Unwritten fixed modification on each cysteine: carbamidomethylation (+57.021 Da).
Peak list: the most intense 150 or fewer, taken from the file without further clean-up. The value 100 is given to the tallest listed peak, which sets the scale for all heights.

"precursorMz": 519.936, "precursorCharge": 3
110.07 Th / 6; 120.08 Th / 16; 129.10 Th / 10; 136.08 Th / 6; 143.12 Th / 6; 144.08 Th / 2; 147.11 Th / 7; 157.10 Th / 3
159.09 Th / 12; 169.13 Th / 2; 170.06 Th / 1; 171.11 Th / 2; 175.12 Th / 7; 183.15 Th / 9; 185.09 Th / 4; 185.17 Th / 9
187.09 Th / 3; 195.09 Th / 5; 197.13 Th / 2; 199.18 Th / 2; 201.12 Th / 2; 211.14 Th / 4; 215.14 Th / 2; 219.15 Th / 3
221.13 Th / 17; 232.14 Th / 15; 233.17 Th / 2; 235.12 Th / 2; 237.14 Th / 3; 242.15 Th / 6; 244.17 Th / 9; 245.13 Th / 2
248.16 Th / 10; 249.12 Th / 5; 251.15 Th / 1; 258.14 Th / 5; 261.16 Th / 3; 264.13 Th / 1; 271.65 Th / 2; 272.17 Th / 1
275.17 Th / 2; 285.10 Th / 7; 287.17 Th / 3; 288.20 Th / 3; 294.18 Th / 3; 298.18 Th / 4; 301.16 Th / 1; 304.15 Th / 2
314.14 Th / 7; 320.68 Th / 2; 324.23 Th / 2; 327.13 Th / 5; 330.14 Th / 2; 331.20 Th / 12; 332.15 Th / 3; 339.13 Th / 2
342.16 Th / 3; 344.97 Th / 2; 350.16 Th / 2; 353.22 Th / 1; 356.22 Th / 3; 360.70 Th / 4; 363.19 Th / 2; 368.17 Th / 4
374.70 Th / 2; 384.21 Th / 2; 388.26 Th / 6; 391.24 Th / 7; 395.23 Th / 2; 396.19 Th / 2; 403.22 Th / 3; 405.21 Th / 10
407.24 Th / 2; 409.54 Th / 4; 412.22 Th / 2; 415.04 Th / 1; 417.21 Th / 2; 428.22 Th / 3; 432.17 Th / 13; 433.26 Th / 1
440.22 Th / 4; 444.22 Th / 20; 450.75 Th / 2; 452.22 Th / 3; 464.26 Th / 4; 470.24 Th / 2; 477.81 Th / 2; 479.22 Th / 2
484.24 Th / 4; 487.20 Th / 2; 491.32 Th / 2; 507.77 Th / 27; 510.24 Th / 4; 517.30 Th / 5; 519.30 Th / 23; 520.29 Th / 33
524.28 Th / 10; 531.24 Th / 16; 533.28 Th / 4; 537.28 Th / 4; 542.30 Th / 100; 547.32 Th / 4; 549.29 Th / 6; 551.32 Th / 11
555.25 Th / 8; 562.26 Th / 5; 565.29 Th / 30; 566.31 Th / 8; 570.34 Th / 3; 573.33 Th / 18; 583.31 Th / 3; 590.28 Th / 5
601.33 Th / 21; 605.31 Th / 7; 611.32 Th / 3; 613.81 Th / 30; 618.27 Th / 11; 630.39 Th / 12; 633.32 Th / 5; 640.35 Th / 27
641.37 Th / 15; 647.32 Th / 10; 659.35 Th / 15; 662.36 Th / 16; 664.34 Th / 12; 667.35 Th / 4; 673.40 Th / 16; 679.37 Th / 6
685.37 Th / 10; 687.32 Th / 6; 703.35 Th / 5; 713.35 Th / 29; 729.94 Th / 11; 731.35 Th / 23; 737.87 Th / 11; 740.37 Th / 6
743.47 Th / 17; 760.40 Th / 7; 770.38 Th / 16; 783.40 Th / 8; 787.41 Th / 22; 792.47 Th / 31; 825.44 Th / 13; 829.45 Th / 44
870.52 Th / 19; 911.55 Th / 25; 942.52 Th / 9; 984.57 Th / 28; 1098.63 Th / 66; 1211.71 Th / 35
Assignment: M[Oxidation]HFVSLWVPNSPK
Est. probability: 0.99
Modifications: oxidation on M1; Elemental formula: C73H108N18O18S; Backbone bonds with an ion: 10 of 12; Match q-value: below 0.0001; Source protein: Nuclease and tudor domain-containing protein (BN1205_035920, B9PNS2)
Identified fragments:
- Imm-H, 110.07
- Imm-F, 120.08
- y1-H2O, 129.10
- y1, 147.11
- y3-H2O++, 157.10
- Imm-W, 159.09
- y2, 244.17
- y5++, 271.65
- b2, 285.10
- y3, 331.20
- b3-CH4SO, 368.17
- PNSP internal, 396.19
- y7-H2O++, 405.21
- b3, 432.17
- y5-H2O, 524.28
- b4, 531.24
- y5, 542.30
- a5, 590.28
- b5, 618.27
- y6, 641.37
- b6-H2O, 713.35
- b6, 731.35

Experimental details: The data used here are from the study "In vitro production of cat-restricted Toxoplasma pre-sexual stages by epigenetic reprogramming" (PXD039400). Organisms in this study: Homo sapiens and Toxoplasma gondii RH. Sample conditions: strain: RH AP2XII-1 mAID / AP2XI-2 mAID; material: infected human foreskin fibroblast cells; genotype: AP2XII-1 and AP2XI-2 conditional double knockdown (auxin-inducible degron); treatment: indole-3-acetic acid (AP2 depletion); time: 48 h; medium: DMEM with 10% fetal bovine serum. Digestion protease: trypsin. The experiment used Q Exactive HF as its mass spectrometer.